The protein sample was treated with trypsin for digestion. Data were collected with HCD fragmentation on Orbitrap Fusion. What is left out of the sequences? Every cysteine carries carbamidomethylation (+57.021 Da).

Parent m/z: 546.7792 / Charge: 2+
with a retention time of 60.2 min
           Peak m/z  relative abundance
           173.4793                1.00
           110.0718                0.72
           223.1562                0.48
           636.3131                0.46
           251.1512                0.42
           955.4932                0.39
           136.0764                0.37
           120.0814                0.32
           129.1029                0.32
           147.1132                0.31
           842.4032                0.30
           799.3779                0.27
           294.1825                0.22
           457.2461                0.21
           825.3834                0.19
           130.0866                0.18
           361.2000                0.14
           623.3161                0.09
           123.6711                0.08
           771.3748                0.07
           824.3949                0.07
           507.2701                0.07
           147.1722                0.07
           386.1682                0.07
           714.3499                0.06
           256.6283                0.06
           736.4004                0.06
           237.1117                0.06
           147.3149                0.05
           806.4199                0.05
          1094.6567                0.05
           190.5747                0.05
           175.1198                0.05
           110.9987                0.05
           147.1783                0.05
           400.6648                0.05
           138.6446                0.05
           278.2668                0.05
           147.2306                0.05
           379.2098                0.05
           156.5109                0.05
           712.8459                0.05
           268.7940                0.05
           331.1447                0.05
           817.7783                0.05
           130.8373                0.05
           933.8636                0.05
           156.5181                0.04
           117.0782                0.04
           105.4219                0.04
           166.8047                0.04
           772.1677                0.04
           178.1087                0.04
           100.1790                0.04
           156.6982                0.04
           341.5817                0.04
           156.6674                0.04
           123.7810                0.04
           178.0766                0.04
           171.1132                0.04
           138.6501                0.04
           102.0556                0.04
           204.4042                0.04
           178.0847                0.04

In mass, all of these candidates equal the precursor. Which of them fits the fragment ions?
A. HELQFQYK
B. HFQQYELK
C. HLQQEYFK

Candidate C. Count the b and y ions that match: 2 for A, 2 for B and 11 for C.

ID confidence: 99%
Labelled peaks: imm(E) (102.0556), imm(H) (110.0718), imm(F) (120.0814), y1-H2O (129.1029), y1-NH3 (130.0866), imm(Y) (136.0764), y1 (147.1132), a2 (223.1562), b2 (251.1512), y2 (294.1825), b3-H2O (361.2000), b3 (379.2098), int QQE (386.1682), y3 (457.2461), b4 (507.2701), b5 (636.3131), y5 (714.3499), b6 (799.3779), y6-H2O (824.3949), y6-NH3 (825.3834), y6 (842.4032), y7 (955.4932)